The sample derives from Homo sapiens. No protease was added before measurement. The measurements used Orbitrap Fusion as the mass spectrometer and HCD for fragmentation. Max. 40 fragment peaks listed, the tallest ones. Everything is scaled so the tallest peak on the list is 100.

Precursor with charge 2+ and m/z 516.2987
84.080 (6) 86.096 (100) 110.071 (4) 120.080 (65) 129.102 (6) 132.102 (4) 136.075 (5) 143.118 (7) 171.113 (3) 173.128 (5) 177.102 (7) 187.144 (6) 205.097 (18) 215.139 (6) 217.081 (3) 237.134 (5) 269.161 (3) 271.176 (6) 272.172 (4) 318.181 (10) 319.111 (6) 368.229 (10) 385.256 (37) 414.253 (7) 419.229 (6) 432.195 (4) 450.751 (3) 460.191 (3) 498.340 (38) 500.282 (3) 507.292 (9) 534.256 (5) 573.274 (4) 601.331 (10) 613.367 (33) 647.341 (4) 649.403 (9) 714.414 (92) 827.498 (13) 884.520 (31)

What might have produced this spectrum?
- FGITDLPRI | 99%

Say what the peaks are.
86.096 [L/I immonium]; 714.414 [y(6)]; 120.080 [F immonium]; 498.340 [y(4)]; 385.256 [y(3)]; 613.367 [y(5)]; 884.520 [y(8)]; 205.097 [b(2)]; 827.498 [y(7)]; 368.229 [y(3)-NH3]; 318.181 [b(3)]; 507.292 [parent-H2O(2+)]; 143.118 [internal GI-CO]; 177.102 [a(2)]; 414.253 [y(7)(2+)]; 215.139 [internal IT]; 419.229 [b(4)]; 271.176 [y(2)-NH3]; 187.144 [internal IT-CO]; 534.256 [b(5)]; 132.102 [y(1)]; 647.341 [b(6)]; 450.751 [b(8)(2+)]; 217.081 [internal TD]; 171.113 [internal GI]

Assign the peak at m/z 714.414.
Assignment for m/z 714.414: y(6), i.e. the last 6 residues (TDLPRI), charge 1+.

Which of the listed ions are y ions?
y1, y3, y4, y5, y6, y7 and y8.

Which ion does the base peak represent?
That's L/I immonium at m/z 86.096, in other words the immonium ion of leucine or isoleucine.